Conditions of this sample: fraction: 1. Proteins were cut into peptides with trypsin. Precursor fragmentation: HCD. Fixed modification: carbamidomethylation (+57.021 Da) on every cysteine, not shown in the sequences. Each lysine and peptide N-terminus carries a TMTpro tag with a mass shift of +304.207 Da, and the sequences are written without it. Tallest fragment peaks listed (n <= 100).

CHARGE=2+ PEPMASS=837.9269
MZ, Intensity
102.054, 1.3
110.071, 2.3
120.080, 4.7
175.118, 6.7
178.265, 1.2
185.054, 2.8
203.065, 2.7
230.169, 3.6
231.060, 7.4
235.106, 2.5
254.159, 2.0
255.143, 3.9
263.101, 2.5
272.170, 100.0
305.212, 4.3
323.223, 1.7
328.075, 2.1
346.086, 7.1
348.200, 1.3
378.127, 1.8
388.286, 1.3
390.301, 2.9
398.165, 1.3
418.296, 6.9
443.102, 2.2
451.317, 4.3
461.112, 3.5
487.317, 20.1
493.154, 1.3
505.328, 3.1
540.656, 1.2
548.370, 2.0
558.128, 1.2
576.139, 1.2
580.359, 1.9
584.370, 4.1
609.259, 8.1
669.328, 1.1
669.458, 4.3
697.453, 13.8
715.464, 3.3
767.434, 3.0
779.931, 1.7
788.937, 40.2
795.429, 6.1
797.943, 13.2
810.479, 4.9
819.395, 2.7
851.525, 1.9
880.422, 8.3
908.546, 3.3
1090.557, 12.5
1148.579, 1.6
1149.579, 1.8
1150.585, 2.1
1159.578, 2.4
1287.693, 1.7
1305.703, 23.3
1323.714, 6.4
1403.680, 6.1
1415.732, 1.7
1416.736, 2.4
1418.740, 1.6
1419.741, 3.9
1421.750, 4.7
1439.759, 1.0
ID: LS[Phospho]PLPGGPGAGDPR (prob. 0.99)
PTMs: phosphorylation on S2
Chemical formula: C64[13C]7H117N18[15N]2O24P
Precursor mass error: -4.2 ppm
Intensity explained: 67%
Backbone bonds with an ion: 6 of 13
Precursor neutral mass: 1673.839 Da
Order taken from the database: P3-L4, P5-G7, P8-D12
Fragment assignments: y(1) (175.118) | y(2)-H2O (254.159) | y(2)-NH3 (255.143) | y(2) (272.170) | whole tag (305.212) | a(1) (390.301) | int PGAGD (398.165) | b(1) (418.296) | b(2)-H3PO4 (487.317) | b(3)-H3PO4 (584.370) | y(7) (669.328) | b(4)-H3PO4 (697.453) | a(4) (767.434) | parent-H3PO4++ (788.937) | b(4) (795.429) | b(6)-H3PO4 (851.525) | y(10) (880.422) | b(7)-H3PO4 (908.546) | y(12) (1090.557) | y(13)-H3PO4 (1159.578) | b(12)-H3PO4 (1305.703) | b(12) (1403.680)